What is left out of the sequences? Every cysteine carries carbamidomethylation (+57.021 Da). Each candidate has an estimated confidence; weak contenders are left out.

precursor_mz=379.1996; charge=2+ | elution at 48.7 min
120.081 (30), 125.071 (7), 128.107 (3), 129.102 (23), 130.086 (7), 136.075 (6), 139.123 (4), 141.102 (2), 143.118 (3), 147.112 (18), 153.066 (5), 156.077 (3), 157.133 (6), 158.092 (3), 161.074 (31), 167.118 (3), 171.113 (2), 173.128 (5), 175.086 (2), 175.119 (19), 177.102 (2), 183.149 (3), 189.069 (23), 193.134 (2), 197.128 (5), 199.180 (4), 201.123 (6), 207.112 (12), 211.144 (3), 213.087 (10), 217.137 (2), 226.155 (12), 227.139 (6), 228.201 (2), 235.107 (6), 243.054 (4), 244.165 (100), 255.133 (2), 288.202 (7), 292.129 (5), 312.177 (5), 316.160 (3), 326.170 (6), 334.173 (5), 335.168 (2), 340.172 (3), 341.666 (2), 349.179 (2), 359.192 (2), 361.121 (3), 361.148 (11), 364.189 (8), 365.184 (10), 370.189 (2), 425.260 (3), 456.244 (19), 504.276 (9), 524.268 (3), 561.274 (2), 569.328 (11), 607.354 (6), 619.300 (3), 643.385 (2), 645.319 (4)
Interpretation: GMLPDPK (confident, 99%)
PTMs: none | Formula: C33H56N8O10S | Share of listed intensity explained: 52% | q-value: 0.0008 | Residues whose order the peaks leave open: G1-M2
Annotated peaks: [(129.102, "y1-H2O"), (130.086, "y1-NH3"), (147.112, "y1"), (161.074, "a2"), (183.149, "internal LP-CO"), (189.069, "b2"), (211.144, "internal LP"), (213.087, "internal PD"), (226.155, "y2-H2O"), (227.139, "y2-NH3"), (244.165, "y2"), (326.170, "internal LPD"), (359.192, "y3"), (456.244, "y4"), (569.328, "y5")]

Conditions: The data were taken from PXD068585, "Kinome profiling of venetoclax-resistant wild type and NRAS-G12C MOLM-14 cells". Sample: Homo sapiens. Conditions of this sample: strain: MOLM-14; material: cells; genotype: NRAS G12C; extract: multiplexed kinase inhibitor bead enrichment. The digesting enzyme was trypsin. These are HCD spectra acquired on Q Exactive HF.